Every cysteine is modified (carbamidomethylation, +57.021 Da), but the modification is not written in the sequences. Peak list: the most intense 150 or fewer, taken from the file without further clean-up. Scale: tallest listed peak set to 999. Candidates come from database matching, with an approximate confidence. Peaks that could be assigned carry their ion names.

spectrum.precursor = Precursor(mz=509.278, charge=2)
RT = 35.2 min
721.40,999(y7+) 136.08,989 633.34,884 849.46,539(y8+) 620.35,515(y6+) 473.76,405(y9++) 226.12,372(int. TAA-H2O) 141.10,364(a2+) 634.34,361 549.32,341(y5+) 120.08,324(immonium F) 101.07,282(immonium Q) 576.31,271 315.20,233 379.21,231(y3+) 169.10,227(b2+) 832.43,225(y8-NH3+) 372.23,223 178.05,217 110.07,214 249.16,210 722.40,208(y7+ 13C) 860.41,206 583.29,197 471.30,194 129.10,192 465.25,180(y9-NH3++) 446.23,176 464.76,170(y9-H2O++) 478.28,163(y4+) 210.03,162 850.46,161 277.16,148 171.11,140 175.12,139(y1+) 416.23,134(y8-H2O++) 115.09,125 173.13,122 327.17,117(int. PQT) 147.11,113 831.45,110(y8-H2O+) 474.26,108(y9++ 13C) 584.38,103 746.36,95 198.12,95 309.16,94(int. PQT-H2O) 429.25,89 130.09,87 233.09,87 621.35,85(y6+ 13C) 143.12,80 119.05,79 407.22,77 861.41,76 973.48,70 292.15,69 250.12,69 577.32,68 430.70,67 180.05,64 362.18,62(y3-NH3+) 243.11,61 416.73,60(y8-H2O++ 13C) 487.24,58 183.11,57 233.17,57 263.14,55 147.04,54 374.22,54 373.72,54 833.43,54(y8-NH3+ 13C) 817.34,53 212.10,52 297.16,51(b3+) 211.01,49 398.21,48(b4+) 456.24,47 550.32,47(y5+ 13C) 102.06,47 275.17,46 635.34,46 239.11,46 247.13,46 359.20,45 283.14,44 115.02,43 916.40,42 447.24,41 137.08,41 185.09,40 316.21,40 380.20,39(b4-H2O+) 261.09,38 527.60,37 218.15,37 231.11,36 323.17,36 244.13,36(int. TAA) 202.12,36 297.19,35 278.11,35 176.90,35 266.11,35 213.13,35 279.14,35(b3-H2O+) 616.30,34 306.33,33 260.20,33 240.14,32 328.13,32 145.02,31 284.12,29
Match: APQTAAVGFR - firm, 99%
Modified residues: none; Intensity explained: 44%; Backbone bonds with an ion: 8 of 9; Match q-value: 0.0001; Stretches of unproven order: G8-F9

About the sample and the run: The peptides come from proteins digested with trypsin. Spectra were recorded on Q Exactive using HCD fragmentation.